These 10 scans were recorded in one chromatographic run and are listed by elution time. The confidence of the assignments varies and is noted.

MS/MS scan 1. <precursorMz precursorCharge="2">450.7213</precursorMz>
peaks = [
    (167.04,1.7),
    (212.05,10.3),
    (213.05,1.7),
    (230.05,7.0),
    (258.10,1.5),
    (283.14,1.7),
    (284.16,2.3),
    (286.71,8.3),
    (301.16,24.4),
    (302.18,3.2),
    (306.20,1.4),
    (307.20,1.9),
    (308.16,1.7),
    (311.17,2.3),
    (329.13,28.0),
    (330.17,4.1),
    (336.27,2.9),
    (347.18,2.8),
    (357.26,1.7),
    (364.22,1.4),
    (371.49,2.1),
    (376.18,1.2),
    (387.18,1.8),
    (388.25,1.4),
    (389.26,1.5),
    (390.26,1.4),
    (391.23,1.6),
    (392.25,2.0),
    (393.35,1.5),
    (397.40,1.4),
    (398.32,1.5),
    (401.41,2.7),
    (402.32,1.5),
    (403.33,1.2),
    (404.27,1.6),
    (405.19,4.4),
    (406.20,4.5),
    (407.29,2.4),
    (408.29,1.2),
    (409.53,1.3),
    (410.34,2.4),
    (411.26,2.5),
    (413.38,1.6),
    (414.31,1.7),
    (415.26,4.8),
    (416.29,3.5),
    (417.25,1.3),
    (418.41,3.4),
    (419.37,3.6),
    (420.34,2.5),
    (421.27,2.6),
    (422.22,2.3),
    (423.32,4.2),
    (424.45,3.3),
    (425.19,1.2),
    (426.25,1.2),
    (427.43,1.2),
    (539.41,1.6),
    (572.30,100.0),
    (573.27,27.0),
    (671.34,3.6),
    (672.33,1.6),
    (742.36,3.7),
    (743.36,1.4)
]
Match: unknown
Measured neutral mass: 899.428 Da

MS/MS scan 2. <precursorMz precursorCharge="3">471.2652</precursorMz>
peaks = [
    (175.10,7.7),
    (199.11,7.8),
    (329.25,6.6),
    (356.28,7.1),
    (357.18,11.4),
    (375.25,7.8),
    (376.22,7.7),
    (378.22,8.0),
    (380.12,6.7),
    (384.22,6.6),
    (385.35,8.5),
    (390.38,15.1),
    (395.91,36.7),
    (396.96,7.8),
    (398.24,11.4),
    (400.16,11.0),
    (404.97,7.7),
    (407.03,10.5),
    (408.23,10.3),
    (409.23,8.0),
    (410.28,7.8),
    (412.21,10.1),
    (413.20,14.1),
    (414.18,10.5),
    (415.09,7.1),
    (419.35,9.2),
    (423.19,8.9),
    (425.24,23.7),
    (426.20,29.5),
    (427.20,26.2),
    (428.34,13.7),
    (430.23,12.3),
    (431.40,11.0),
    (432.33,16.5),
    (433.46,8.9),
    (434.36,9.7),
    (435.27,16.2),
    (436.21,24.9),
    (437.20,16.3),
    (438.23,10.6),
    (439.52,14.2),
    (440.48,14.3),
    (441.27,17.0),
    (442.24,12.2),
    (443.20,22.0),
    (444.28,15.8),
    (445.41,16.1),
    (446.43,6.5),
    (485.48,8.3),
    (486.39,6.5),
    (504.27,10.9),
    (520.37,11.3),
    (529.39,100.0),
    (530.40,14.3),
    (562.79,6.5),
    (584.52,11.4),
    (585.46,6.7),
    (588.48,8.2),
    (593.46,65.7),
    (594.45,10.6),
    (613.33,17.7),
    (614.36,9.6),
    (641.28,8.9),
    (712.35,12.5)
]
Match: LLKPTFAHQNSR, secure
Precursor error: +0.4 ppm; Explained intensity: 31%; Bonds covered: 7 of 11; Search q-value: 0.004; Measured neutral mass: 1410.774 Da; Order taken from the database: P4-T5, Q9-S11
Fragment ions: 175.10 = y1, 504.27 = y4, 641.28 = y5, 712.35 = y6, 430.23 = y7²⁺, 529.39 = y9²⁺, 593.46 = y10²⁺, 395.91 = y10³⁺, 434.36 = b4-H2O, 435.27 = b4-NH3, 199.11 = a2

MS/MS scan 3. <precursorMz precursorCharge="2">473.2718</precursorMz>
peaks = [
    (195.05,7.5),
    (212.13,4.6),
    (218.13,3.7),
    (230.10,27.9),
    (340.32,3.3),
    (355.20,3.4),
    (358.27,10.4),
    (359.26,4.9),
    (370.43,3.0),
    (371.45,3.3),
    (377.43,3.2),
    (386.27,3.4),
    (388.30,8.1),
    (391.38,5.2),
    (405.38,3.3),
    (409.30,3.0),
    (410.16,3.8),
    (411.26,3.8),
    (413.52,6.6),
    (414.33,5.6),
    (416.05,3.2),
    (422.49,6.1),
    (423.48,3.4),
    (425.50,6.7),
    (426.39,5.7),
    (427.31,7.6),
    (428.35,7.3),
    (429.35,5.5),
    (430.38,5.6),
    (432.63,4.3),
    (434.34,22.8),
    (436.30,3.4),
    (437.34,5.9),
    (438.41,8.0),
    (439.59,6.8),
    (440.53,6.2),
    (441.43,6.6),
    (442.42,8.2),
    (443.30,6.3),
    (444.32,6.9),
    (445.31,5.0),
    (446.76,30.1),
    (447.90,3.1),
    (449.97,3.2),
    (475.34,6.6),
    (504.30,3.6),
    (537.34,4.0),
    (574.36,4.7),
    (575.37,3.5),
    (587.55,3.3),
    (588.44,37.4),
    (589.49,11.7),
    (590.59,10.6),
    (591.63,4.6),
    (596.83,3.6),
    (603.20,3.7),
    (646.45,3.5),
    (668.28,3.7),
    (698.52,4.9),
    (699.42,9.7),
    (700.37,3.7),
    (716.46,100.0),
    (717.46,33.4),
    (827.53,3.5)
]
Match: TQQISGLAK, probable
Precursor error: -0.1 ppm; Explained intensity: 48%; Bonds covered: 5 of 8; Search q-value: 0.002; Measured neutral mass: 944.529 Da; Order taken from the database: T1-Q2, G6-L7, A8-K9
Fragment ions: 218.13 = y2, 388.30 = y4, 475.34 = y5, 588.44 = y6, 716.46 = y7, 230.10 = b2, 358.27 = b3, 698.52 = y7-H2O, 699.42 = y7-NH3, 827.53 = y8-NH3, 212.13 = b2-H2O, 589.49 = y6 isotope, 700.37 = y7-NH3 isotope, 717.46 = y7 isotope

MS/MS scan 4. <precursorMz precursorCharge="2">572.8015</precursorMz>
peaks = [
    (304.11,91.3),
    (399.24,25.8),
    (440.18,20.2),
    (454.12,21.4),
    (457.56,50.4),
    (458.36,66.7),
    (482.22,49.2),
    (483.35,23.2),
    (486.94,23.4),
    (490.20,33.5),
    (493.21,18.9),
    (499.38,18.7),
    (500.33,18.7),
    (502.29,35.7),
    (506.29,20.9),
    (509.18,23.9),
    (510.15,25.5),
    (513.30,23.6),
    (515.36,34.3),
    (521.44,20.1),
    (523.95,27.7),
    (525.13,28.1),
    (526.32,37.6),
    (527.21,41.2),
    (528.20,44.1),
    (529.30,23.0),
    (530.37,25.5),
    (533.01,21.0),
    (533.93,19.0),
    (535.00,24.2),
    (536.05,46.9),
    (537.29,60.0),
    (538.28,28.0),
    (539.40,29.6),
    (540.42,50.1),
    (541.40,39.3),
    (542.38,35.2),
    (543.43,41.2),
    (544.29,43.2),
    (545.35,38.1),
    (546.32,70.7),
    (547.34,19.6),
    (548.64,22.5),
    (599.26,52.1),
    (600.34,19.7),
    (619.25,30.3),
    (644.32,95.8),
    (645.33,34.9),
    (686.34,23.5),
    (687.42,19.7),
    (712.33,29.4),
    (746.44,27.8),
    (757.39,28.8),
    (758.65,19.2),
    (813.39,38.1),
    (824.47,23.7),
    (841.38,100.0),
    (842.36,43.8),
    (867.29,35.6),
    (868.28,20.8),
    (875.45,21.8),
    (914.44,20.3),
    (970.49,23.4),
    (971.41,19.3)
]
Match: RLEAELEER, probable
Precursor error: +0.0 ppm; Explained intensity: 24%; Bonds covered: 6 of 8; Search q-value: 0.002; Measured neutral mass: 1143.588 Da; Order taken from the database: R1-L2, A4-E5
Fragment ions: 304.11 = y2, 546.32 = y4, 746.44 = y6, 875.45 = y7, 399.24 = b3, 599.26 = b5, 712.33 = b6, 841.38 = b7, 970.49 = b8, 547.34 = y4 isotope, 600.34 = b5 isotope, 842.36 = b7 isotope

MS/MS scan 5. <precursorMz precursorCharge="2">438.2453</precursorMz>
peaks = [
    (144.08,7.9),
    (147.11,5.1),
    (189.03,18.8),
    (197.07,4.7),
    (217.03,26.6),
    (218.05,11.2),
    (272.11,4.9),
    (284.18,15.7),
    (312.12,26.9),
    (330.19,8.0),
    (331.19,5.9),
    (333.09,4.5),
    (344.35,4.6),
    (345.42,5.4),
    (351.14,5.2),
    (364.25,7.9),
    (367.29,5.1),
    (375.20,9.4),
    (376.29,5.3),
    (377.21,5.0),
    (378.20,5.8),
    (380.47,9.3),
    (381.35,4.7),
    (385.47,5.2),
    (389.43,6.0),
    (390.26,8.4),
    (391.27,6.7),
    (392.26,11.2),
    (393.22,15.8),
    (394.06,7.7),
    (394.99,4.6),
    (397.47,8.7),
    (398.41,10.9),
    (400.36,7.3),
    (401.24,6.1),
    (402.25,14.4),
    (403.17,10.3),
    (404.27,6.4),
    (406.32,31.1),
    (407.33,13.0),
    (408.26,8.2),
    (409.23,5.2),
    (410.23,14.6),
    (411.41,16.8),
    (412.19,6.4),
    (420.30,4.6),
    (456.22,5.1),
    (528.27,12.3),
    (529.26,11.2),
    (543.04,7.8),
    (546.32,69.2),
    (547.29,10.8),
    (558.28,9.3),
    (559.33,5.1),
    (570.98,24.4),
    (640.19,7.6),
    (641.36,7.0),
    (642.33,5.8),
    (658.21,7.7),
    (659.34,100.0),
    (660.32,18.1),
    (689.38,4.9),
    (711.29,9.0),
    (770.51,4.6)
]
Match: DTLNTLAK, probable
Precursor error: +0.1 ppm; Explained intensity: 42%; Bonds covered: 4 of 7; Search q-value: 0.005; Measured neutral mass: 874.476 Da; Order taken from the database: D1-T2, N4-L6
Fragment ions: 147.11 = y1, 546.32 = y5, 659.34 = y6, 217.03 = b2, 330.19 = b3, 658.21 = b6, 312.12 = b3-H2O, 640.19 = b6-H2O, 711.29 = b7-H2O, 189.03 = a2, 528.27 = b5-NH3 or y5-H2O, 547.29 = y5 isotope, 660.32 = y6 isotope

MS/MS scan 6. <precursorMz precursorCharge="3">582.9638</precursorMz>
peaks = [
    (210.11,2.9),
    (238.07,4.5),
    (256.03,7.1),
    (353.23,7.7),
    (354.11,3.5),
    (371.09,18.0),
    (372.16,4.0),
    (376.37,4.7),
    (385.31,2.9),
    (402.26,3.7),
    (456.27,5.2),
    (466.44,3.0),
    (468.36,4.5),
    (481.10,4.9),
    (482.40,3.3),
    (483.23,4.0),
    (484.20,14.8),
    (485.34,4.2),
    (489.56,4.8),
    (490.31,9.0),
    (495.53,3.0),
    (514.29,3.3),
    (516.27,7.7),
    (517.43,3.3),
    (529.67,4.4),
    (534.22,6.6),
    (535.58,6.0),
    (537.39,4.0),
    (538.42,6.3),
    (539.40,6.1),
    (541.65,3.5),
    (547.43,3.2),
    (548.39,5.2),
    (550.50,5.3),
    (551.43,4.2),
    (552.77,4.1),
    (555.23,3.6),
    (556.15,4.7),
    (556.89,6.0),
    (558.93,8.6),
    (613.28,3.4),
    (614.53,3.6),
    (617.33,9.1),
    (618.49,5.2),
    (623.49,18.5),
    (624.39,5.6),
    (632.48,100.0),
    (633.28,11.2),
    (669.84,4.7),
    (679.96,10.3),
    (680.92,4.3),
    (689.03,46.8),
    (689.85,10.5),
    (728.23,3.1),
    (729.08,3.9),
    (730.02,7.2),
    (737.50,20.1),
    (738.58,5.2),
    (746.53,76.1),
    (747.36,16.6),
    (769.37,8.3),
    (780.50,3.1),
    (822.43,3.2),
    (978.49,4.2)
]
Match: no peptide assigned
Measured neutral mass: 1745.870 Da

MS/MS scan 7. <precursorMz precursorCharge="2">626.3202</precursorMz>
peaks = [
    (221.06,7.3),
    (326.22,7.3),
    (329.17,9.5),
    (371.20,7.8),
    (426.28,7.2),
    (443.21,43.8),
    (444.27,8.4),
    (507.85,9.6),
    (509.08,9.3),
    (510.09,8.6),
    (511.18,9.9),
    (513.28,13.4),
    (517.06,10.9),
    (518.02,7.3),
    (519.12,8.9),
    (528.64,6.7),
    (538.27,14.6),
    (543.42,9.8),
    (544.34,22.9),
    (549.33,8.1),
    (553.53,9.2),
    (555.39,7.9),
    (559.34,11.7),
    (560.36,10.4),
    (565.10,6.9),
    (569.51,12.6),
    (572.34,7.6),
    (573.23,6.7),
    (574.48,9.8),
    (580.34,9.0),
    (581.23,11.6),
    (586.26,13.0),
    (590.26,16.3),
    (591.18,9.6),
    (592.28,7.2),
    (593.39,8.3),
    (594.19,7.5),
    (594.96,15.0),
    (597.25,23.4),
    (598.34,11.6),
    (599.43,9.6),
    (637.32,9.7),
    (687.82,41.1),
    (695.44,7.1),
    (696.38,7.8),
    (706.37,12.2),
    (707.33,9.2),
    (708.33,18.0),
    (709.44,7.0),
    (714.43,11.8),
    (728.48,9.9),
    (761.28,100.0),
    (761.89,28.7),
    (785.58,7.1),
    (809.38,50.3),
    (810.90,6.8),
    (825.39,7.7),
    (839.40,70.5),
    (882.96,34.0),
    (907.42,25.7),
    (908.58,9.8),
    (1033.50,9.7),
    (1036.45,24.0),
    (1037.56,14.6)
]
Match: [-17.0265]-QSPIEVATPGNR, favoured
Measured neutral mass: 1250.626 Da
Fragment ions: 443.21 = y4, 544.34 = y5, 714.43 = y7, 538.27 = b5, 637.32 = b6, 708.33 = b7, 809.38 = b8, 329.17 = y3-NH3, 426.28 = y4-NH3, 696.38 = y7-H2O, 825.39 = y8-H2O, 444.27 = y4 isotope, 709.44 = b7 isotope

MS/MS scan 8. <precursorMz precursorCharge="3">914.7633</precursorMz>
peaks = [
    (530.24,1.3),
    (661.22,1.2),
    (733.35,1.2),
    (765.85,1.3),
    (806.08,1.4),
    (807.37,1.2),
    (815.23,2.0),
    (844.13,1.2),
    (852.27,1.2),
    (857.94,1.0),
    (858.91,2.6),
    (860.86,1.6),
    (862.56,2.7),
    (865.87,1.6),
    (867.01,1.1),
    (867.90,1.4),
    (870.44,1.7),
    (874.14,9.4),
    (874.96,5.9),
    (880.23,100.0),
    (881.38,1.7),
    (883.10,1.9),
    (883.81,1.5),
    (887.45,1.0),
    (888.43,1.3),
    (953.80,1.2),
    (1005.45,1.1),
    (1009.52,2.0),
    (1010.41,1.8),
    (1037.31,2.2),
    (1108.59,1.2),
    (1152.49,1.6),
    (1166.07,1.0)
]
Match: unassigned
Measured neutral mass: 2741.268 Da

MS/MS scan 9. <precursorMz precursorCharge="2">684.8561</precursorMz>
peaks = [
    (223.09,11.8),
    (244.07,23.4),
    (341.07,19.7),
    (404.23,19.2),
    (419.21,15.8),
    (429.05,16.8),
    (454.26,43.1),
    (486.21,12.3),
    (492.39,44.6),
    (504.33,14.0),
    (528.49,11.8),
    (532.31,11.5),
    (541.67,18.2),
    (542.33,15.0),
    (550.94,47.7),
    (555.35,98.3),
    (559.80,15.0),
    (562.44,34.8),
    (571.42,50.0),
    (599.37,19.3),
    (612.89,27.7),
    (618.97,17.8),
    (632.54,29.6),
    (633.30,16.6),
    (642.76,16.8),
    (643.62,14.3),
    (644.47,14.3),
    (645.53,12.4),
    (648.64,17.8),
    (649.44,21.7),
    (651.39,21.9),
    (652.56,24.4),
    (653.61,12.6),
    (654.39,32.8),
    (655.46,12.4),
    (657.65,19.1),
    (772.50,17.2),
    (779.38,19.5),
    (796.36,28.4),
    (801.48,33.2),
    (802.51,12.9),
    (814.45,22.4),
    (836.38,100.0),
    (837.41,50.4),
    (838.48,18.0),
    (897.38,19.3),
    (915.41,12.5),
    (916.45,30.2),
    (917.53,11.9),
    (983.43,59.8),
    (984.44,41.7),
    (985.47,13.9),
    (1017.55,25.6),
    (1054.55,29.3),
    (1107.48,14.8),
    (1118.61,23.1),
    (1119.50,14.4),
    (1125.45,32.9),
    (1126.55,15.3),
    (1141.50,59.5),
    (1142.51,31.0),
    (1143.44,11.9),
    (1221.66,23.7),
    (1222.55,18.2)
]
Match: no reliable match
Measured neutral mass: 1367.698 Da

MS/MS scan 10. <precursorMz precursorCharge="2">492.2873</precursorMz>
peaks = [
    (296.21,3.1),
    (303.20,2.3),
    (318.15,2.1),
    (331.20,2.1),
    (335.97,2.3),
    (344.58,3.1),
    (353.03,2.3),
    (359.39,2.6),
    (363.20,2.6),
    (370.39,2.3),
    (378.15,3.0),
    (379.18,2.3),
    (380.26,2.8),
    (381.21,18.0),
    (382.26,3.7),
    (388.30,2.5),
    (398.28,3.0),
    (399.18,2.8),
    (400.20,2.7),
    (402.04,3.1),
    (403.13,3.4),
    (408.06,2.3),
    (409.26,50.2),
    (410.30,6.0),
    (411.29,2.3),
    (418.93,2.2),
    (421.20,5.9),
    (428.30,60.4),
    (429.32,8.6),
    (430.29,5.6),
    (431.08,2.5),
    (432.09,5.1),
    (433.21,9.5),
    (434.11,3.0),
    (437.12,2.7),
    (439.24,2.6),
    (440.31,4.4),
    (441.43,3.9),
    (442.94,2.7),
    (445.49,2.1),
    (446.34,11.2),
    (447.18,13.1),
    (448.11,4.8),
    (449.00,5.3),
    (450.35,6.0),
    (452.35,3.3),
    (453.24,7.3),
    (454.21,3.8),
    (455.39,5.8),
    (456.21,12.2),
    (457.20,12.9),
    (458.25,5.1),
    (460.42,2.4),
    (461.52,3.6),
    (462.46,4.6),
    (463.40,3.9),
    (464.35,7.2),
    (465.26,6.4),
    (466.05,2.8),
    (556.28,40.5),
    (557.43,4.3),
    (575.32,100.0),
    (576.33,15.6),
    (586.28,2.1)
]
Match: unassigned
Measured neutral mass: 982.560 Da

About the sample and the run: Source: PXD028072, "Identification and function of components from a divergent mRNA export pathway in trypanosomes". Organism: Trypanosoma cruzi Dm28c. Experimental condition: strain: Dm28c; genotype: wild type. Proteins were subjected to digestion with trypsin. MS instrument: LTQ Orbitrap XL ETD. Fragment tolerance: 0.5 m/z.